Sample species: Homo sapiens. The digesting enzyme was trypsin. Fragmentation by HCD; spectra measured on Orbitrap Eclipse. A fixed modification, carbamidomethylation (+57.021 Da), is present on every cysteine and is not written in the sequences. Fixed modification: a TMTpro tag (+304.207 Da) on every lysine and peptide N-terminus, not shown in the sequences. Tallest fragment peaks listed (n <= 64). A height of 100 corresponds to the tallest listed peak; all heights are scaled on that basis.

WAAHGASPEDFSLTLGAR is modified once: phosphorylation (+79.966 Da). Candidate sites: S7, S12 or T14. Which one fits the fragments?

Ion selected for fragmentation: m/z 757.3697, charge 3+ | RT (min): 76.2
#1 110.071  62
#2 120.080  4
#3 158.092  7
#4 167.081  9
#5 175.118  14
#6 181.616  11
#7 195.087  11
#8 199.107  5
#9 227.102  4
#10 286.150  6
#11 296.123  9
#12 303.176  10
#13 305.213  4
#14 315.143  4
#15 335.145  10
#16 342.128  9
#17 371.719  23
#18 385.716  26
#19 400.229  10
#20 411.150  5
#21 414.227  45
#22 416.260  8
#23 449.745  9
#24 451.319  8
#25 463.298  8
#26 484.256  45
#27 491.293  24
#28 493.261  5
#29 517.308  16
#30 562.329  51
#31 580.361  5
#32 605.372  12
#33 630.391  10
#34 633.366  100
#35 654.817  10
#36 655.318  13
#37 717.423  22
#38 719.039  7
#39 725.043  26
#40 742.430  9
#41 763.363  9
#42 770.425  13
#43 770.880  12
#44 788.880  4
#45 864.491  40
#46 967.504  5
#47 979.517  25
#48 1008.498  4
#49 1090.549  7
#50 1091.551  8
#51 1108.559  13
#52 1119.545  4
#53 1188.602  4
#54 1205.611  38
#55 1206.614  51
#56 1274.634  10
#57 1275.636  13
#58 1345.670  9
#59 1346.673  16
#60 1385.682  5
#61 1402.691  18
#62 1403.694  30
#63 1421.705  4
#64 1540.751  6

Putting the modification on S7 matches y8+ at 864.491, y9+ at 979.517 and y11+ at 1205.611; putting it on S12 does not. Ion(s) y8+ at 864.491, y9+ at 979.517 and y11+ at 1205.611: match for S7, no match for T14. WAAHGAS(+79.97)PEDFSLTLGAR, with S7 as the site.

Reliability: almost certain
Assigned peaks: 110.07 imm. H, 120.08 imm. F, 158.09 y1-NH3+, 175.12 y1+, 195.09 HG internal, 199.11 PE-CO internal, 227.10 PE internal, 286.15 y3-NH3+, 303.18 y3+, 305.21 intact tag, 342.13 PED internal, 385.72 b4++, 414.23 b5++, 416.26 y4+, 449.75 b6++, 463.30 a1+, 484.26 b7-H3PO4++, 491.29 b1+, 517.31 y5+, 562.33 b2+, 605.37 a3+, 630.39 y6+, 633.37 b3+, 654.82 b10-H3PO4++, 655.32 b10-H3PO4++ isotope, 717.42 y7+, 742.43 a4+, 770.43 b4+, 864.49 y8+, 967.50 b7-H3PO4+, 979.52 y9+, 1090.55 y10-H2O+, 1091.55 y10-H2O+ isotope, 1108.56 y10+, 1205.61 y11+, 1206.61 y11+ isotope, 1274.63 y12-H3PO4+, 1275.64 y12-H3PO4+ isotope, 1345.67 y13-H3PO4+, 1402.69 y14-H3PO4+, 1403.69 y14-H3PO4+ isotope